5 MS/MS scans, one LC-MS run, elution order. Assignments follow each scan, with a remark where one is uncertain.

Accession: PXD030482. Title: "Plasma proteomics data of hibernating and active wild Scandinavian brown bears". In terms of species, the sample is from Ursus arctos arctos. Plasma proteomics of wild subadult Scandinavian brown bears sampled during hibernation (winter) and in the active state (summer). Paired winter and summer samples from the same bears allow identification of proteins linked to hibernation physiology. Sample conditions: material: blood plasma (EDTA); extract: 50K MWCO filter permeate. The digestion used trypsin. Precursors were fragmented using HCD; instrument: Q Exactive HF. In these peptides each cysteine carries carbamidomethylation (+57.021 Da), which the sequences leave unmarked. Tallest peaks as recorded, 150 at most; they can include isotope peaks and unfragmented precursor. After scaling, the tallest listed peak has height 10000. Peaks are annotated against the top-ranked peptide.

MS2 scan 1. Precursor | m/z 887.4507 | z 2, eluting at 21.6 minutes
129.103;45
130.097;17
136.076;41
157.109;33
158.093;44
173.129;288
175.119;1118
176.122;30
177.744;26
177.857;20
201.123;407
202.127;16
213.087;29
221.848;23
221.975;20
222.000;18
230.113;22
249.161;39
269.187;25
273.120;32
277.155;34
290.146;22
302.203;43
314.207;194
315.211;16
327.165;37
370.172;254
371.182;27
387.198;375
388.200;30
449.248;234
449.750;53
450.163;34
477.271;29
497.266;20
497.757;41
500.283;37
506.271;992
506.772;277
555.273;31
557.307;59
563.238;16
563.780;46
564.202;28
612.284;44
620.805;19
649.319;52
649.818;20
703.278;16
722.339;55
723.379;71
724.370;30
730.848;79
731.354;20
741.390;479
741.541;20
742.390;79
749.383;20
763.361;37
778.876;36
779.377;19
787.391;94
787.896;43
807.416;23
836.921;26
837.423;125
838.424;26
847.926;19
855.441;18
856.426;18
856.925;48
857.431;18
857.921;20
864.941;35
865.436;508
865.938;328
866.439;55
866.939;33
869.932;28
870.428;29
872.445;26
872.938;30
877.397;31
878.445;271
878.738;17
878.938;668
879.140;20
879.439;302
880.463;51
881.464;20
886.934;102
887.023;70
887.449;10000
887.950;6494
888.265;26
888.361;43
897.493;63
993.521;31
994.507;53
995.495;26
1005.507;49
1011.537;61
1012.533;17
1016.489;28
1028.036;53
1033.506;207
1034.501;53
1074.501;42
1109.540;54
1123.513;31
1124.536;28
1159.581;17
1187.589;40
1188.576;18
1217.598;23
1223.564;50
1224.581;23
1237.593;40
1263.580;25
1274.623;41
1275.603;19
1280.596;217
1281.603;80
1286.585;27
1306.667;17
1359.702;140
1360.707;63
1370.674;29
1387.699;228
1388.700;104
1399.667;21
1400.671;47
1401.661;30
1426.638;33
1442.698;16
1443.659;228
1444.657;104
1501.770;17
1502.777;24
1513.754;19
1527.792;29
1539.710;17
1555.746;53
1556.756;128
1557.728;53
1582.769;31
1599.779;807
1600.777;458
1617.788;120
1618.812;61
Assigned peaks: y1 (175.119) | y2 (290.146) | y3 (387.198) | y4 (500.283) | y5 (557.307) | y7 (741.390) | y8 (897.493) | y8^2+ (449.248) | y9 (1011.537) | y9^2+ (506.271) | y10^2+ (563.780) | y11^2+ (620.805) | y12^2+ (649.319) | y13^2+ (730.848) | y14^2+ (787.391) | y15^2+ (836.921) | b2 (201.123) | b3 (314.207) | b4 (477.271) | b7 (763.361) | b8 (877.397) | b9 (1033.506) | b11 (1217.598) | b12 (1274.623) | b13 (1387.699) | b15 (1599.779) | y1-H2O (157.109) | y1-NH3 (158.093) | y2-NH3 (273.120) | y3-NH3 (370.172) | y7-H2O (723.379) | y8-NH3 (880.463) | y9-H2O (993.521) | y9-NH3 (994.507) | y9-H2O^2+ (497.266) | y9-NH3^2+ (497.757) | y10-NH3 (1109.540) | y10-NH3^2+ (555.273) | y12-NH3 (1280.596) | y13-NH3 (1443.659) | y13-NH3^2+ (722.339) | y14-NH3 (1556.756) | y14-NH3^2+ (778.876) | b9-NH3 (1016.489) | b13-NH3 (1370.674) | a2 (173.129) | a9 (1005.507) | a13 (1359.702) | prec-H2O^2+ (878.445) | prec-NH3^2+ (878.938) | prec^2+ (887.449) | int. PD (213.087) | int. IY-CO (249.161) | int. IY (277.155) | int. YGNS(+27.99) (450.163) | imm(Y) (136.076) | y1 iso1 (176.122) | b2 iso1 (202.127) | b3 iso1 (315.211) | y3 iso1 (388.200) | y8^2+ iso1 (449.750) | y9^2+ iso1 (506.772) | y12^2+ iso1 (649.818) | y13^2+ iso1 (731.354) | y7 iso1 (742.390) | y14-NH3^2+ iso1 (779.377) | y14^2+ iso1 (787.896) | prec-NH3^2+ iso1 (879.439) | y8-NH3 iso1 (881.464) | prec^2+ iso1 (887.950) | y9 iso1 (1012.533) | b9 iso1 (1034.501) | y12-NH3 iso1 (1281.603) | a13 iso1 (1360.707) | b13 iso1 (1388.700) | y13-NH3 iso1 (1444.657) | b15 iso1 (1600.777)
Sequence: TVIYGNS(+27.99)NRPSGIPDR, probability 90%
PTMs: formylation on S7
Calculated mass: 1772.8806 Da
Precursor error: +3.5 ppm
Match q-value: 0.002

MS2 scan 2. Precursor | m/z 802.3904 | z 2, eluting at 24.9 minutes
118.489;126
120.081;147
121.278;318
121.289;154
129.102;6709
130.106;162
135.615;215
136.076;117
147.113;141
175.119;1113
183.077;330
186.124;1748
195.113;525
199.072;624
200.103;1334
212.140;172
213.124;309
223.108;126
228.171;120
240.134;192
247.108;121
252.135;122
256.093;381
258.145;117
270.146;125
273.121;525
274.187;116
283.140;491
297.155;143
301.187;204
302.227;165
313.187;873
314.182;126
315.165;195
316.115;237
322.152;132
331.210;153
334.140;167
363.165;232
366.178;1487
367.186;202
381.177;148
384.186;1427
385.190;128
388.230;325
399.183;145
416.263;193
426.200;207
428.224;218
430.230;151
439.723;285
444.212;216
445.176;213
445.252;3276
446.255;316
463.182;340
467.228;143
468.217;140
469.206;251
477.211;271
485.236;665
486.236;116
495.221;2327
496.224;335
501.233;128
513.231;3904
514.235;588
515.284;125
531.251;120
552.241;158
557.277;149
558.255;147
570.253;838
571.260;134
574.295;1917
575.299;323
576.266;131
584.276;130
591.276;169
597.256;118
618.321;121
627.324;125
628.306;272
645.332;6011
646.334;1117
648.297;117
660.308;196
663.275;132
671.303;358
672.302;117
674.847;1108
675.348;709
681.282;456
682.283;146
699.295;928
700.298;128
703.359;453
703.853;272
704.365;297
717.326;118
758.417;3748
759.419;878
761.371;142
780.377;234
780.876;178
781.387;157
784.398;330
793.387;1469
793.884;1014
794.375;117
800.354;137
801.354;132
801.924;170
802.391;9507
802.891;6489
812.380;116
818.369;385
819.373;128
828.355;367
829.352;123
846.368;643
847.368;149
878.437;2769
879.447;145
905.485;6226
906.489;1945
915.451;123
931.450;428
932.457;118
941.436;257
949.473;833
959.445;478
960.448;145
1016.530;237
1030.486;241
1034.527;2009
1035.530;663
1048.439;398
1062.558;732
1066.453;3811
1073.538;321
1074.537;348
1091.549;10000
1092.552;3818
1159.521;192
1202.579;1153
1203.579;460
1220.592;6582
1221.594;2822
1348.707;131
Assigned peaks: y1 (175.119) | y2 (274.187) | y3 (331.210) | y4 (388.230) | y5 (445.252) | y6 (574.295) | y7 (645.332) | y8 (758.417) | y9 (905.485) | y10 (1034.527) | y11 (1091.549) | y12 (1220.592) | y13^2+ (674.847) | y14^2+ (703.359) | b2 (199.072) | b3 (256.093) | b4 (384.186) | b5 (513.231) | b6 (570.253) | b7 (699.295) | b8 (846.368) | b9 (959.445) | b10 (1030.486) | b11 (1159.521) | y3-NH3 (314.182) | y5-NH3 (428.224) | y7-H2O (627.324) | y7-NH3 (628.306) | y11-H2O (1073.538) | y12-H2O (1202.579) | b4-H2O (366.178) | b5-H2O (495.221) | b6-H2O (552.241) | b7-H2O (681.282) | b8-H2O (828.355) | b9-H2O (941.436) | a5 (485.236) | a7 (671.303) | a8 (818.369) | a9 (931.450) | prec-H2O^2+ (793.387) | prec^2+ (802.391) | int. GK (186.124) | int. KE-H2O (240.134) | int. KE (258.145) | int. D(-18.01)GK (283.140) | int. GKE-H2O (297.155) | int. GKE (315.165) | int. EGE (316.115) | int. GEF (334.140) | int. KEGE (444.212) | int. EGEF (463.182) | imm(F) (120.081) | b4 iso1 (385.190) | y5 iso1 (446.255) | a5 iso1 (486.236) | b5-H2O iso1 (496.224) | b5 iso1 (514.235) | b6 iso1 (571.260) | y6 iso1 (575.299) | y7 iso1 (646.334) | a7 iso1 (672.302) | y13^2+ iso1 (675.348) | b7-H2O iso1 (682.283) | b7 iso1 (700.298) | y8 iso1 (759.419) | prec-H2O^2+ iso1 (793.884) | prec^2+ iso1 (802.891) | a8 iso1 (819.373) | b8-H2O iso1 (829.352) | b8 iso1 (847.368) | y9 iso1 (906.489) | a9 iso1 (932.457) | b9 iso1 (960.448) | y10 iso1 (1035.530) | y11-H2O iso1 (1074.537) | y11 iso1 (1092.552) | y12-H2O iso1 (1203.579) | y12 iso1 (1221.594)
Sequence: TD(-18.01)GKEGEFIAEGGGVR, probability 55%; T(-18.01)DGKEGEFIAEGGGVR, probability 35%

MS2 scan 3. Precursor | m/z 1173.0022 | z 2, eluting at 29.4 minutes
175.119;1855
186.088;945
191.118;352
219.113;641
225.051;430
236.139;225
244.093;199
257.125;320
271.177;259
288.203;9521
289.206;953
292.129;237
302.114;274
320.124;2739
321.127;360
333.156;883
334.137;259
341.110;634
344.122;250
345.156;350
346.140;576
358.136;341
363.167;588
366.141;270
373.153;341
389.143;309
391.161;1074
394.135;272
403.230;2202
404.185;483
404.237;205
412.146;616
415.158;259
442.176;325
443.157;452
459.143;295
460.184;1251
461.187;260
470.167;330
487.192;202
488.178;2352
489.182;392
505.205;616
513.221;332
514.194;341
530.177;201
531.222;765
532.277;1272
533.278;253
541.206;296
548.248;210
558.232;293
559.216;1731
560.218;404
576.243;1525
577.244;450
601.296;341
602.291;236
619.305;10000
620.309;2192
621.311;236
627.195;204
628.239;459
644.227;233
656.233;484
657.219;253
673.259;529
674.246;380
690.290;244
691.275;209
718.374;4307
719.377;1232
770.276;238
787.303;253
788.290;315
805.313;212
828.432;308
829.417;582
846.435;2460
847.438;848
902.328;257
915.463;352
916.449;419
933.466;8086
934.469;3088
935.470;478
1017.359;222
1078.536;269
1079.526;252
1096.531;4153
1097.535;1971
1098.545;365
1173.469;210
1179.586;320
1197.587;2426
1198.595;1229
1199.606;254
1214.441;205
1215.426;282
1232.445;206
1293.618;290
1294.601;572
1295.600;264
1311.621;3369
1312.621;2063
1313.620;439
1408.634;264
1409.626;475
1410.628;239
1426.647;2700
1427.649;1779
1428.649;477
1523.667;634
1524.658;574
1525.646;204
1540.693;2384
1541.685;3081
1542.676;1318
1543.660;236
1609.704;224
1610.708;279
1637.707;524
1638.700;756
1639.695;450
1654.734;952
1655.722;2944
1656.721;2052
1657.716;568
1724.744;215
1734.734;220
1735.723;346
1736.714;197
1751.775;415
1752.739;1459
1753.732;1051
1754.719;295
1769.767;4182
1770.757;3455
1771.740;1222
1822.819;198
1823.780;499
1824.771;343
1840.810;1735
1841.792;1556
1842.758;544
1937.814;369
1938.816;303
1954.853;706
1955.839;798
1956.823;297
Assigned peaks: y1 (175.119) | y2 (288.203) | y3 (403.230) | y4 (532.277) | y5 (619.305) | y6 (718.374) | y7 (846.435) | y8 (933.466) | y9 (1096.531) | y10 (1197.587) | y11 (1311.621) | y12 (1426.647) | y13 (1540.693) | y14 (1655.722) | y15 (1769.767) | y16 (1840.810) | y17 (1954.853) | b3 (320.124) | b4 (391.161) | b5 (505.205) | b6 (576.243) | b7 (690.290) | b8 (805.313) | y2-NH3 (271.177) | y5-H2O (601.296) | y7-H2O (828.432) | y8-H2O (915.463) | y8-NH3 (916.449) | y11-H2O (1293.618) | y11-NH3 (1294.601) | y12-H2O (1408.634) | y12-NH3 (1409.626) | y13-NH3 (1523.667) | y14-H2O (1637.707) | y14-NH3 (1638.700) | y15-NH3 (1752.739) | y16-NH3 (1823.780) | y17-NH3 (1937.814) | b3-H2O (302.114) | b4-H2O (373.153) | b5-H2O (487.192) | b5-NH3 (488.178) | b6-H2O (558.232) | b6-NH3 (559.216) | b7-NH3 (673.259) | b8-H2O (787.303) | b8-NH3 (788.290) | b9-NH3 (902.328) | b10-NH3 (1017.359) | b12-NH3 (1232.445) | a3 (292.129) | a4 (363.167) | a6 (548.248) | int. AN (186.088) | int. FA-CO (191.118) | int. FA (219.113) | int. ANA (257.125) | int. FAN (333.156) | int. NN(+0.98)N (344.122) | int. NANN(+0.98) (415.158) | y2 iso1 (289.206) | b3 iso1 (321.127) | y3 iso1 (404.237) | b5-NH3 iso1 (489.182) | y4 iso1 (533.278) | b6-NH3 iso1 (560.218) | b6 iso1 (577.244) | y5 iso1 (620.309) | y5 iso2 (621.311) | y6 iso1 (719.377) | y7 iso1 (847.438) | y8 iso1 (934.469) | y8 iso2 (935.470) | y9 iso1 (1097.535) | y9 iso2 (1098.545) | y10 iso1 (1198.595) | y10 iso2 (1199.606) | y11-NH3 iso1 (1295.600) | y11 iso1 (1312.621) | y11 iso2 (1313.620) | y12-NH3 iso1 (1410.628) | y12 iso1 (1427.649) | y12 iso2 (1428.649) | y13-NH3 iso1 (1524.658) | y13 iso1 (1541.685) | y13 iso2 (1542.676) | y14-NH3 iso1 (1639.695) | y14 iso1 (1656.721) | y14 iso2 (1657.716) | y15-NH3 iso1 (1753.732) | y15 iso1 (1770.757) | y16-NH3 iso1 (1824.771) | y17-NH3 iso1 (1938.816)
Sequence: GDFANANN(+0.98)NDNTYSQVSEDLR, probability 90%; GDFANAN(+0.98)NNDNTYSQVSEDLR, probability 10%
PTMs: deamidation on N8
Calculated mass: 2343.9840 Da
Precursor error: +2.5 ppm
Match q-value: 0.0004

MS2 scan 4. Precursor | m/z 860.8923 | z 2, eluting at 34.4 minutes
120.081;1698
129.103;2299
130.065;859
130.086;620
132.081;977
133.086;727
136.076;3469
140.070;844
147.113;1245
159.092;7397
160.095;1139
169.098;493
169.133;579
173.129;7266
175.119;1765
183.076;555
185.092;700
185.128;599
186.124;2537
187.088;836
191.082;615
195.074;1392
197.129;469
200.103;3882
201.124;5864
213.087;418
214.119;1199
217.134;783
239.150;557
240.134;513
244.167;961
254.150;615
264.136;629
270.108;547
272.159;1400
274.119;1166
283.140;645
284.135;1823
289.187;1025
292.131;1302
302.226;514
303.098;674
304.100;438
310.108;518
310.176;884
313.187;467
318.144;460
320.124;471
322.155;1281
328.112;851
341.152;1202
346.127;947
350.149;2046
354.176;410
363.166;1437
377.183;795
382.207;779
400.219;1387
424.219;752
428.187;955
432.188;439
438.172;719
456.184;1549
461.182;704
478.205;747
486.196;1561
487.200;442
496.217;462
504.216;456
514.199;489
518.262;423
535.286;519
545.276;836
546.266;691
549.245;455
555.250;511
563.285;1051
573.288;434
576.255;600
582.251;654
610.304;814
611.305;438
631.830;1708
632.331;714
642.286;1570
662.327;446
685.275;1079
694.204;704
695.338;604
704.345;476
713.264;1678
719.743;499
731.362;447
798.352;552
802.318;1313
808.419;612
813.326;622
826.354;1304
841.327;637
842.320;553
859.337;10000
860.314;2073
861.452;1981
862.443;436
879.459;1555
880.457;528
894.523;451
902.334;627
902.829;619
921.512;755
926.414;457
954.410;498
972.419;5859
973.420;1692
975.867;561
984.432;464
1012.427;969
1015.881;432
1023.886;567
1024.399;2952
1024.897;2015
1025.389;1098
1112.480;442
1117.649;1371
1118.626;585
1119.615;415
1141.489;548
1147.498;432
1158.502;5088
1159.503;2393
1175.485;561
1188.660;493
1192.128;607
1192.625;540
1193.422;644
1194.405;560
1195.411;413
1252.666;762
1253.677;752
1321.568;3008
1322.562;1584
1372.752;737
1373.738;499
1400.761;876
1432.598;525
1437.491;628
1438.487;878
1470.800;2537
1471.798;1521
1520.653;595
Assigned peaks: y2 (284.135) | y3 (341.152) | y4 (456.184) | y5 (555.250) | y6 (642.286) | y7 (802.318) | y9 (972.419) | y10 (1158.502) | y11 (1321.568) | y13 (1520.653) | b2 (201.124) | b3 (272.159) | b4 (400.219) | b5 (563.285) | y4-H2O (438.172) | y8-H2O (841.327) | y8-NH3 (842.320) | y9-H2O (954.410) | y9-NH3^2+ (478.205) | y10-NH3 (1141.489) | y12-NH3 (1432.598) | b3-H2O (254.150) | b4-H2O (382.207) | b5-H2O (545.276) | b6-H2O (731.362) | a2 (173.129) | a3 (244.167) | a5 (535.286) | int. IA (185.128) | int. AQ (200.103) | int. QY-CO (264.136) | int. QY (292.131) | int. IAQ (313.187) | int. YW-CO (322.155) | int. YW (350.149) | int. AQY (363.166) | int. AQYW (549.245) | imm(Y) (136.076) | imm(W) (159.092) | imm(W) iso1 (160.095) | y9 iso1 (973.420) | y10 iso1 (1159.503) | y11 iso1 (1322.562)
Sequence: SIAQYWLGCSVS(+27.99)GHQ, probability 80%; SIAQYWLGCS(+27.99)VSGHQ, probability 10%

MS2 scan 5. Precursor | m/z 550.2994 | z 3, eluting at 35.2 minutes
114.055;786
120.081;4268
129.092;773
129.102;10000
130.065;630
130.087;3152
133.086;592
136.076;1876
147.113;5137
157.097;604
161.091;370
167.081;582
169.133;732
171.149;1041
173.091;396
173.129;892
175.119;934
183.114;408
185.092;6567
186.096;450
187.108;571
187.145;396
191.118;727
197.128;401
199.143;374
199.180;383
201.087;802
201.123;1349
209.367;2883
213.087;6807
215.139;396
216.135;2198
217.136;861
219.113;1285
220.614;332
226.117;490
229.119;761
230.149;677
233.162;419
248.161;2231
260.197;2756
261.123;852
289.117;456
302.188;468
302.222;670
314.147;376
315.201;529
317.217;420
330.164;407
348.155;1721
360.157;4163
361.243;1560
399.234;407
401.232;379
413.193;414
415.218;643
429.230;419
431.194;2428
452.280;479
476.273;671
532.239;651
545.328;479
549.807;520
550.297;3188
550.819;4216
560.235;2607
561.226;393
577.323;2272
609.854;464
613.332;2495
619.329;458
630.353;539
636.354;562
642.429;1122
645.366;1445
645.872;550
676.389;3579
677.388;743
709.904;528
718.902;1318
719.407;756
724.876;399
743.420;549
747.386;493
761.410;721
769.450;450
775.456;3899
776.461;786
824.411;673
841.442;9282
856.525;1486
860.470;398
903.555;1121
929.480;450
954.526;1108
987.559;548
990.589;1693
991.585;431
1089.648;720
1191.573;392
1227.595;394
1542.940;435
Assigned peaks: y1 (147.113) | y2 (248.161) | y3 (361.243) | y4 (476.273) | y5 (577.323) | y6 (676.389) | y7 (775.456) | y8 (903.555) | y8^2+ (452.280) | y9 (990.589) | y10 (1089.648) | y10^2+ (545.328) | y11^2+ (609.854) | y12^2+ (645.366) | y13^2+ (718.902) | b2 (213.087) | b3 (360.157) | b4 (431.194) | b5 (560.235) | y1-H2O (129.102) | y1-NH3 (130.087) | y2-H2O (230.149) | y12-H2O^2+ (636.354) | y13-H2O^2+ (709.904) | a2 (185.092) | a5 (532.239) | prec^3+ (550.297) | int. VV-CO (171.149) | int. AE-CO (173.091) | int. VT-CO (173.129) | int. VT-H2O (183.114) | int. VS (187.108) | int. LT-CO (187.145) | int. FA-CO (191.118) | int. LT-H2O (197.128) | int. VV (199.143) | int. AE (201.087) | int. VT (201.123) | int. LT (215.139) | int. SK (216.135) | int. FA (219.113) | int. EV (229.119) | int. VSK (315.201) | int. TDL (330.164) | int. FAE (348.155) | int. VVTD (415.218) | imm(F) (120.081) | a2 iso1 (186.096) | y12^2+ iso1 (645.872) | y6 iso1 (677.388) | y13^2+ iso1 (719.407) | y7 iso1 (776.461) | y9 iso1 (991.585)
Sequence: (+26.02)-ADFAEVSKVVTDLTK, probability 90%
PTMs: an acetaldehyde adduct on the N-terminus
Calculated mass: 1647.8720 Da
Precursor error: +2.7 ppm
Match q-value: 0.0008